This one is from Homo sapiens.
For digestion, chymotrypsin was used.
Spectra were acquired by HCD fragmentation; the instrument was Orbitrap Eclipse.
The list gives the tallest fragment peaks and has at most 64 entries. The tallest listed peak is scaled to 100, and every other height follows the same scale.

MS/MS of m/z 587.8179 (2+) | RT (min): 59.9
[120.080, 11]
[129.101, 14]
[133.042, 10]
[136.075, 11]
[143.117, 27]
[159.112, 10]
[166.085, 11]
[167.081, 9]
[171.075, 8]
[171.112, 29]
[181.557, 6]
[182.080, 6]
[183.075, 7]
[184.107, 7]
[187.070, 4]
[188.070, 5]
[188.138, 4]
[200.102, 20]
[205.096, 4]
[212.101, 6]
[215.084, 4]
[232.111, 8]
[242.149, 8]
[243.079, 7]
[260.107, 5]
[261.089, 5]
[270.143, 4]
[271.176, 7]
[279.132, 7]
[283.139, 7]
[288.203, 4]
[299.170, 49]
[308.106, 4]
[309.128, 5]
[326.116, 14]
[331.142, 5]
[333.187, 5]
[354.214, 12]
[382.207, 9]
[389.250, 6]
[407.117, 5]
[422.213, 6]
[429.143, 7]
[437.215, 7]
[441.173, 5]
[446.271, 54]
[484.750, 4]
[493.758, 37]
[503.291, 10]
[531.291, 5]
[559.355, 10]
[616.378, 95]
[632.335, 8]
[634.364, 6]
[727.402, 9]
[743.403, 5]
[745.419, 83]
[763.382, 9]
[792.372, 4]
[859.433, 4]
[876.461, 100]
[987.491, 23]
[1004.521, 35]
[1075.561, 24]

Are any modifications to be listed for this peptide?
No, there is none to report.

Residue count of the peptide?
11 residues.

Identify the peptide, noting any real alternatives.
VAQMEGLGTRL - 99%

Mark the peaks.
288.203 = y2, 389.250 = y3, 446.271 = y4, 559.355 = y5, 616.378 = y6, 745.419 = y7, 876.461 = y8, 1004.521 = y9, 1075.561 = y10, 171.112 = b2, 299.170 = b3, 727.402 = y7-H2O, 859.433 = y8-NH3, 987.491 = y9-NH3, 493.758 = y9-H2O++, 143.117 = a2, 271.176 = a3, 187.070 = int EG, 200.102 = int AQ, 232.111 = int QM-CO, 243.079 = int ME-H2O, 260.107 = int QM, 261.089 = int ME, 331.142 = int AQM

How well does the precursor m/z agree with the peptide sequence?
We calculate m/z 587.8161, so the error is +3.1 ppm.

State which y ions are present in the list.
y2, y3, y4, y5, y6, y7, y8, y9 and y10.

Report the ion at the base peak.
The ion observed at m/z 876.461 is y8. It represents the last 8 residues (MEGLGTRL), charge 1+.